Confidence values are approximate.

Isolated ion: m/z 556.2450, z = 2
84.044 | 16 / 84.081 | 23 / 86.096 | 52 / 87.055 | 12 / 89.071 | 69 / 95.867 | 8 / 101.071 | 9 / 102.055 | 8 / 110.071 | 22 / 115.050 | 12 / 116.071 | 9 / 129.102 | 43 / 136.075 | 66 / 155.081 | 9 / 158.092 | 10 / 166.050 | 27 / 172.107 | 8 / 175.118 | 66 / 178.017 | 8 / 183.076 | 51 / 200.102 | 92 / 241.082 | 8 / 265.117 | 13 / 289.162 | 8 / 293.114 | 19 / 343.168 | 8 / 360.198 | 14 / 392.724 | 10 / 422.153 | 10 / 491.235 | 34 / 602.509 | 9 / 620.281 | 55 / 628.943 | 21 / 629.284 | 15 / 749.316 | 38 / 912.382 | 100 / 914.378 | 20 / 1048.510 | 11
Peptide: AQYEEMANR [firm, 99%]
Modified residues: none
Elemental formula: C45H70N14O17S
Theoretical neutral mass: 1110.4764 Da
Intensity explained: 63%
Bonds covered: 7 of 8
Organism: Canis lupus
Observed mass: 1110.475 Da
Fragment matches: {"84.044": "imm(E-H2O)", "87.055": "imm(N)", "101.071": "imm(Q)", "102.055": "imm(E)", "136.075": "imm(Y)", "158.092": "y1-NH3", "172.107": "a2", "175.118": "y1", "183.076": "b2-NH3", "200.102": "b2", "265.117": "int YE-CO", "289.162": "y2", "293.114": "int YE", "343.168": "y3-NH3", "360.198": "y3", "422.153": "int YEE", "491.235": "y4", "620.281": "y5", "749.316": "y6", "912.382": "y7"}

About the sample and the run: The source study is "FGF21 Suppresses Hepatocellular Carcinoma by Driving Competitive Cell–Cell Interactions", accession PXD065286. Source species: Canis lupus familiaris. The sample was digested using trypsin. Spectra were acquired on Q Exactive.